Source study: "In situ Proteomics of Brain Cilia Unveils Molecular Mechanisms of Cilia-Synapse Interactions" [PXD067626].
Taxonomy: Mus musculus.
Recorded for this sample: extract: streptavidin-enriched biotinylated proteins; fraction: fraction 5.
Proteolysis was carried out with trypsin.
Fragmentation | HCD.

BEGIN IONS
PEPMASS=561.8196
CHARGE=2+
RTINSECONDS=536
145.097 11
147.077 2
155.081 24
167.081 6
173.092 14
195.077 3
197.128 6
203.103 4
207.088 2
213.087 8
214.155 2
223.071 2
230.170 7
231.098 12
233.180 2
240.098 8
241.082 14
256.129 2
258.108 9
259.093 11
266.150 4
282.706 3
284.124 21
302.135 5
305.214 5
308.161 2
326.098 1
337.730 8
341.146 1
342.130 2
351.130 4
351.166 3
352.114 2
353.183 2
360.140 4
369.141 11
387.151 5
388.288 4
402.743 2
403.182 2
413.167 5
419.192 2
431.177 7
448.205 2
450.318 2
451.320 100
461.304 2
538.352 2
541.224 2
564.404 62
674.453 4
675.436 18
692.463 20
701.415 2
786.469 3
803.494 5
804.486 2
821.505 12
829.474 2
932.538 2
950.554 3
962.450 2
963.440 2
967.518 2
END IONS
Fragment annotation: 451.32 y(1)+ +K[+304.2071], 564.40 y(2)+ +L, 692.46 y(3)+ +Q, 821.51 y(4)+ +E, 950.55 y(5)+ +E, 173.09 b(2)+ +AT, 302.14 b(3)+ +E, 431.18 b(4)+ +E, 674.45 y(3)-H2O+, 675.44 y(3)-NH3+, 803.49 y(4)-H2O+, 804.49 y(4)-NH3+, 402.74 y(4)-NH3++, 932.54 y(5)-H2O+, 155.08 b(2)-H2O+, 284.12 b(3)-H2O+, 413.17 b(4)-H2O+, 541.22 b(5)-H2O+, 145.10 a(2)+, 403.18 a(4)+, 203.10 int TE-CO, 213.09 int TE-H2O, 231.10 int TE, 240.10 int EQ-H2O, 241.08 int EE-H2O, 258.11 int EQ, 259.09 int EE, 342.13 int TEE-H2O, 360.14 int TEE, 369.14 int EEQ-H2O, 387.15 int EEQ, 305.21 cleaved tag
Assignment: ATEEQLK[+304.2071] 99%
Bonds covered: 5 of 6 | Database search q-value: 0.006 | Stretches of unproven order: A1-T2